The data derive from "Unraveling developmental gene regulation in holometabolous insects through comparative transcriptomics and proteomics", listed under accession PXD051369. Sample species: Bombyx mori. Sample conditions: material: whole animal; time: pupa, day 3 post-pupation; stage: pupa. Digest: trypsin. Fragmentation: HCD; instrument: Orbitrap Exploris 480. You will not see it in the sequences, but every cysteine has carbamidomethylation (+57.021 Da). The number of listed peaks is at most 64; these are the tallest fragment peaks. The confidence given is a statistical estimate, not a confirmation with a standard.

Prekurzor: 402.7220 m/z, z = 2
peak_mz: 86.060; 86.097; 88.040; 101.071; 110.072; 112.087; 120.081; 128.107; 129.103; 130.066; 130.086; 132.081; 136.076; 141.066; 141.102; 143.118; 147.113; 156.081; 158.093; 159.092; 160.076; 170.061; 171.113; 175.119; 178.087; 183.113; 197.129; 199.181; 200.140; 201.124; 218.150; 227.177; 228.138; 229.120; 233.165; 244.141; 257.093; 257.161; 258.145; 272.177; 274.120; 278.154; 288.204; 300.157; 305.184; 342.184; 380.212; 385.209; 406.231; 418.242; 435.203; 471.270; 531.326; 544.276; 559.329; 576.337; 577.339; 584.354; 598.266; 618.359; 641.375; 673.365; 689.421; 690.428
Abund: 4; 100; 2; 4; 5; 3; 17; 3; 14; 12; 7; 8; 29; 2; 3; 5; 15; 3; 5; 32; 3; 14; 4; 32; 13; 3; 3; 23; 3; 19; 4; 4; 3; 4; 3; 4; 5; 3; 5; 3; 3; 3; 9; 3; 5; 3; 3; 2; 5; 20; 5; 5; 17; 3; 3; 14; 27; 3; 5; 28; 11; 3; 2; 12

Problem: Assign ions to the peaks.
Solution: 175.119 is y1 +R, 418.242 is y4 +GSV, 531.326 is y5 +I, 618.359 is y6 +S, 274.120 is b2 +WS, 158.093 is y1-NH3, 257.161 is y2-NH3, 258.145 is SIG internal, 86.097 is imm. L/I, 112.087 is imm. R-NH3, 159.092 is imm. W

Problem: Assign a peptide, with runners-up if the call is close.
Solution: WSIGSVR
Probability: 98%
Not ruled out: none found
Looks chimeric with: LLGLTGTK, charge 2, m/z 401.76; its peaks: 147.113 is y1, 227.177 is b2, 305.184 is y3, 406.231 is y4, 576.337 is y6, 689.421 is y7